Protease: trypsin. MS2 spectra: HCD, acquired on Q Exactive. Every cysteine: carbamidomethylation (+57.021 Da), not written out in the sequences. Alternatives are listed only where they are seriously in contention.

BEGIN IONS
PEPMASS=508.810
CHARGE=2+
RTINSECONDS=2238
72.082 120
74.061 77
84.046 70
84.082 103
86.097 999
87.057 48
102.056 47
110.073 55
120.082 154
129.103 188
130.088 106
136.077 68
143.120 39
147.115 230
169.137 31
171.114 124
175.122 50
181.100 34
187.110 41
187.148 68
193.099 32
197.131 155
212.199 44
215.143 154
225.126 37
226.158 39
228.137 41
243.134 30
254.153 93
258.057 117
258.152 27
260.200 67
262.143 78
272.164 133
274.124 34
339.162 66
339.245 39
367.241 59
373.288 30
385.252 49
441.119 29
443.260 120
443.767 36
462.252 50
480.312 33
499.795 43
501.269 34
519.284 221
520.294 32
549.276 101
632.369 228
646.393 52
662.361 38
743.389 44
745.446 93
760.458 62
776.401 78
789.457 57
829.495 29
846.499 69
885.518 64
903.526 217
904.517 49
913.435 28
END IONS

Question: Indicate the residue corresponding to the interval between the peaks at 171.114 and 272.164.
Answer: The interval measures 101.050 and matches threonine (T), residue mass 101.048.

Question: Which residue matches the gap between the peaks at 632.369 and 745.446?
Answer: The gap amounts to 113.077; the matching residue is leucine or isoleucine (L/I) at residue mass 113.084.

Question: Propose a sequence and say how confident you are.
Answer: IGTLLGTVDK
How sure: confident

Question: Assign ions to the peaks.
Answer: y1 147.115; y2 262.143; y5 519.284; y6 632.369; y7 745.446; y8 846.499; y9 903.526; b2 171.114; b3 272.164; b4 385.252; y1-H2O 129.103; y1-NH3 130.088; y5-H2O 501.269; y9-H2O 885.518; y9-H2O 2+ 443.260; b3-H2O 254.153; b4-H2O 367.241; a2 143.120; int TL-CO 187.148; int TL-H2O 197.131; int TL 215.143; immonium V 72.082; immonium T 74.061; immonium K-NH3 84.082; immonium L/I 86.097

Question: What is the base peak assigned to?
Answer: The peak at m/z 86.097 is immonium L/I: the immonium ion of leucine or isoleucine.

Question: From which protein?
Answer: Eukaryotic translation initiation factor 3 subunit F (EIF3F, O00303), residues 117 to 126.